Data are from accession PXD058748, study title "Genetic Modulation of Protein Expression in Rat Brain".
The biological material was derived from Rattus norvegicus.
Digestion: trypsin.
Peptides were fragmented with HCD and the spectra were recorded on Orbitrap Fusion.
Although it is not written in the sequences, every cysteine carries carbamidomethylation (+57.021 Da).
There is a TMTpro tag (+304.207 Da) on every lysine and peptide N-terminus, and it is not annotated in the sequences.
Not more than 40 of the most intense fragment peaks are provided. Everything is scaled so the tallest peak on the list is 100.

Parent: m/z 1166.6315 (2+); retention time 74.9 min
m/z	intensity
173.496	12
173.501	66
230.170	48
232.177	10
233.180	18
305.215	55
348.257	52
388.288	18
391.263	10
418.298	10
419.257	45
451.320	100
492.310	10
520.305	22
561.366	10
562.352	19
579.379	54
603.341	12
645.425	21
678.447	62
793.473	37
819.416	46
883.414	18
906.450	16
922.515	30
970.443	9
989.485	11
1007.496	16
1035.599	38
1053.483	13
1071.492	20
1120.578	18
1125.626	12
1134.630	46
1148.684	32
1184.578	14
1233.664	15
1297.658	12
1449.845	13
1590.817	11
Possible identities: {"NTM[Oxidation]TDSTILLEDVQK": "98%"}
Molecular formula: C87[13C]14H172N20[15N]4O35S | Explained intensity: 74% | Cleavages seen: 12 of 14 | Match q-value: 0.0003 | Taxon: Rattus norvegicus | Precursor neutral mass: 2331.248 Da | Order not fixed by the main ion series: M3-D5
Peak identities: 305.215 = whole tag; 391.263 = a1; 419.257 = b1; 451.320 = y1; 492.310 = a2; 520.305 = b2; 561.366 = y2-18; 562.352 = y2-17; 579.379 = y2; 603.341 = b3-64; 678.447 = y3; 793.473 = y4; 819.416 = b5-64; 883.414 = b5; 906.450 = b6-64; 922.515 = y5; 970.443 = b6; 1007.496 = b7-64; 1035.599 = y6; 1053.483 = b7-18; 1071.492 = b7; 1120.578 = b8-64; 1134.630 = prec-64^2; 1148.684 = y7; 1184.578 = b8; 1233.664 = b9-64; 1297.658 = b9; 1449.845 = y10; 1590.817 = b12-64